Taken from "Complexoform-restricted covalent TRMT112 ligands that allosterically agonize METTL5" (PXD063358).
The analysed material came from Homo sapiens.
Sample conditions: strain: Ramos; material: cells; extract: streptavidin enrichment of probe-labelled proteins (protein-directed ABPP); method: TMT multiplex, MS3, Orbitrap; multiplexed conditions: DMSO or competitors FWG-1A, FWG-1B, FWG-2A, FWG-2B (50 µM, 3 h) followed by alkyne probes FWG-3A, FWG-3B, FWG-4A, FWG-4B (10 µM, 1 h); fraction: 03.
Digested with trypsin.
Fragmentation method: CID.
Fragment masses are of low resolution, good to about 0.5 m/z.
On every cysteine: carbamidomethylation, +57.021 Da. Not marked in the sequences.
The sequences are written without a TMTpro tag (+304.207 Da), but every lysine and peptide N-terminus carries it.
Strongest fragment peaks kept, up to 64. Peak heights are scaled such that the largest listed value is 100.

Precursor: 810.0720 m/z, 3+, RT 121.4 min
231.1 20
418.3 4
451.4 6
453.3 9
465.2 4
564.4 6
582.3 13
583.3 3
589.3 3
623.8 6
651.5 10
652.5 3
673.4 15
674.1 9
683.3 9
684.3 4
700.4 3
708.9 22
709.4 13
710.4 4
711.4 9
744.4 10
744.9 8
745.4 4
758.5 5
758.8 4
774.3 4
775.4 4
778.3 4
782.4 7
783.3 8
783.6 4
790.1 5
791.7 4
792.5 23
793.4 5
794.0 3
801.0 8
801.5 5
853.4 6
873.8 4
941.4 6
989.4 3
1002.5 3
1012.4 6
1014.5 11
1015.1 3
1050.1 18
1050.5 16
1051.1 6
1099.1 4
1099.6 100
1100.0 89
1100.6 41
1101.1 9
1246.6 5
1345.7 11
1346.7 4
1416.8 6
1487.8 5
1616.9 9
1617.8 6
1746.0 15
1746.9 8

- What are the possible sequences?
  LGLGIDEDEVAAEEPNAAVPD [99%]

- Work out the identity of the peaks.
  231.1 = y2 | 683.3 = y7 | 941.4 = y9 | 1012.4 = y10 | 418.3 = b1 | 758.5 = b5 | 1002.5 = b7 | 1246.6 = b9 | 1345.7 = b10 | 673.4 = b10 2+ | 1416.8 = b11 | 708.9 = b11 2+ | 1487.8 = b12 | 744.4 = b12 2+ | 1616.9 = b13 | 1746.0 = b14 | 1014.5 = b17 2+ | 1050.1 = b18 2+ | 1099.6 = b19 2+ | 684.3 = y7 13C | 1346.7 = b10 13C | 1617.8 = b13 13C | 1746.9 = b14 13C

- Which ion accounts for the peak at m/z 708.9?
  For m/z 708.9, the assignment is b11 2+: the first 11 residues (LGLGIDEDEVA), charge 2+.

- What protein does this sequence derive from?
  Heat shock protein HSP 90-beta (HSP90AB1, P08238), residues 686 to 706.

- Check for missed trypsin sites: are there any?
  No, none.